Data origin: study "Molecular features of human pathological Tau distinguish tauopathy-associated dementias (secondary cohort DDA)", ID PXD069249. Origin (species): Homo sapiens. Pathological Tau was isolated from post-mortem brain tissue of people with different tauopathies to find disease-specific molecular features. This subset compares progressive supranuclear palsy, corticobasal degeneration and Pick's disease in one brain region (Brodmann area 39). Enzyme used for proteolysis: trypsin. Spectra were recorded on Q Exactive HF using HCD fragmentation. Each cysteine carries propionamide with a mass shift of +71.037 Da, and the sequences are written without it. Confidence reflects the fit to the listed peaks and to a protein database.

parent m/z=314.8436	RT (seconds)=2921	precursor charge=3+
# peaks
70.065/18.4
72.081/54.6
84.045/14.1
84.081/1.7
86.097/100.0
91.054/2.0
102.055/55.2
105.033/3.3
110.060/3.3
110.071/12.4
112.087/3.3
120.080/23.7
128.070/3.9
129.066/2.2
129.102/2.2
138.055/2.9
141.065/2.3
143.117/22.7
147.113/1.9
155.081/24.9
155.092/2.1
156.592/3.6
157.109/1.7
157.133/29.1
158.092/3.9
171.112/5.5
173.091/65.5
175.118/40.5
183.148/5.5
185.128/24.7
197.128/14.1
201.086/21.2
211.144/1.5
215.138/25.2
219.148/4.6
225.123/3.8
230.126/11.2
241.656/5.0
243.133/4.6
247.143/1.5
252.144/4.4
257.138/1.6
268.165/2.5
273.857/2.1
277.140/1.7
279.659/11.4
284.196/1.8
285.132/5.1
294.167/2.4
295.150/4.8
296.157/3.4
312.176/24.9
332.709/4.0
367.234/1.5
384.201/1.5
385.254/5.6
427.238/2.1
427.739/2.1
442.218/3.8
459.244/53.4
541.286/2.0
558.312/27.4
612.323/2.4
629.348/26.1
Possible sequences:
1) AELAVFHR | 0.99
PTMs: none
Formula: C43H67N13O11
Error: +0.7 ppm
Explained intensity: 86%
Protein match: Alpha-mannosidase 2C1 (MAN2C1, Q9NTJ4)
Residues: 176-183
Organism: Homo sapiens
Measured neutral mass: 941.509 Da
Order taken from the database: A1-E2
Fragment matches: 175.118 y1 | 312.176 y2 | 156.592 y2++ | 459.244 y3 | 230.126 y3++ | 558.312 y4 | 279.659 y4++ | 629.348 y5 | 201.086 b2 | 157.109 y1-H2O | 158.092 y1-NH3 | 294.167 y2-H2O | 295.150 y2-NH3 | 442.218 y3-NH3 | 541.286 y4-NH3 | 612.323 y5-NH3 | 427.238 y7-H2O++ | 296.157 b3-H2O | 173.091 a2 | 143.117 int. AV-CO | 157.133 int. LA-CO | 171.112 int. AV | 185.128 int. LA | 215.138 int. EL-CO | 219.148 int. VF-CO | 225.123 int. EL-H2O | 243.133 int. EL | 247.143 int. VF | 257.138 int. FH-CO | 284.196 int. LAV | 285.132 int. FH | 384.201 int. VFH | 72.081 immonium V | 84.045 immonium E-H2O | 86.097 immonium L/I | 102.055 immonium E | 110.071 immonium H | 112.087 immonium R-NH3 | 120.080 immonium F | 427.739 y7-H2O++ M+1